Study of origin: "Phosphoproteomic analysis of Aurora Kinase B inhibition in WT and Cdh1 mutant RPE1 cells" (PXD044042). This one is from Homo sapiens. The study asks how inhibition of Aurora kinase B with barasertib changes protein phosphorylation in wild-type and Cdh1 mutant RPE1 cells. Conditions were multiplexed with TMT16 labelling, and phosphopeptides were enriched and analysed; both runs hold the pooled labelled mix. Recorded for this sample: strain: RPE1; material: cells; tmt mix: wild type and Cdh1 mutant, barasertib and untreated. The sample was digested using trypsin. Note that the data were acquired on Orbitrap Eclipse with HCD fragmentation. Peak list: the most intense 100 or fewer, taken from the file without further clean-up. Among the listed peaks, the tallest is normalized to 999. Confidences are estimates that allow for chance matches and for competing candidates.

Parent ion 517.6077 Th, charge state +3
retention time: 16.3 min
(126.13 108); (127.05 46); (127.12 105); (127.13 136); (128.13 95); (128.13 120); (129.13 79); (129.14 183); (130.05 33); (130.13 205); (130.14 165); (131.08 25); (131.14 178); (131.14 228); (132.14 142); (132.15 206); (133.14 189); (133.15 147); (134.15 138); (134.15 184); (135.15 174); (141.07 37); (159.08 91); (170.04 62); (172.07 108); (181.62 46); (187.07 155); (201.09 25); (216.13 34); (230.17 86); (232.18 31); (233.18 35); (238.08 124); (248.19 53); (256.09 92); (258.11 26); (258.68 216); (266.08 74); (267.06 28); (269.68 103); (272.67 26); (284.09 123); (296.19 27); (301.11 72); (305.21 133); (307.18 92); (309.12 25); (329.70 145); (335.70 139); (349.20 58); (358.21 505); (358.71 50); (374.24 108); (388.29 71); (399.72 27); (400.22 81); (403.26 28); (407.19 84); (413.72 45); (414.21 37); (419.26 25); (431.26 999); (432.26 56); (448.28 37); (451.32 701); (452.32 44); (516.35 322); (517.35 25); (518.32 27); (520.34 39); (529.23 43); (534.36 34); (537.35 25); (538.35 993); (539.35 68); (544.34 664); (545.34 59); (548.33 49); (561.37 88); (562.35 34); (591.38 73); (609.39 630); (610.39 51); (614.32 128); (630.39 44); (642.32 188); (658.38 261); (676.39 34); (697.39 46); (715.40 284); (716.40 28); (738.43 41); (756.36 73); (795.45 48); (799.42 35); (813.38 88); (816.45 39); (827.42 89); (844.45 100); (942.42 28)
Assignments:
y1 +K(+304.21) 451.32
y2 +S 538.35
y2²⁺ 269.68
y3 +A 609.39
y4 +E 738.43
y5 +G 795.45
b2 +(+304.21)-S(+79.97)G 529.23
b3 +L 642.32
b4 +N 756.36
b5 +G 813.38
b6 +E 942.42
y2-H2O 520.34
y3-H2O 591.38
y3-H2O²⁺ 296.19
b2-H3PO4 431.26
b3-H3PO4 544.34
b4-H3PO4 658.38
b5-H3PO4 715.40
b6-H3PO4 844.45
a3 614.32
AS-CO internal 131.08
AS-H2O internal 141.07
AS internal 159.08
NG internal 172.07
GE internal 187.07
EA internal 201.09
GEA internal 258.11
NGE internal 301.11
tag ion 305.21
tag reporter 126.13
tag reporter 127.12
tag reporter 127.13
tag reporter 128.13
tag reporter 128.13
tag reporter 129.13
tag reporter 129.14
tag reporter 130.13
tag reporter 130.14
tag reporter 131.14
tag reporter 131.14
tag reporter 132.14
tag reporter 132.15
tag reporter 133.14
tag reporter 133.15
tag reporter 134.15
tag reporter 134.15
tag reporter 135.15
b2-H3PO4+i 432.26
y1+i 452.32
y2+i 539.35
b3-H3PO4+i 545.34
y3+i 610.39
b5-H3PO4+i 716.40
Suggested sequence: (+304.21)-S(+79.97)GLNGEASK(+304.21) - 0.99
Chemical formula: C50[13C]14H110N13[15N]4O24P
Theoretical neutral mass: 1549.7998 Da
Intensity explained: 72%
Cleavages seen: 7 of 8
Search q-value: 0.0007
Protein match: CD44 antigen (CD44, P16070)
Taxon: Homo sapiens
Observed mass: 1549.801 Da
Peptide ends: one end was not made by the enzyme
Stretches of unproven order: S1-G2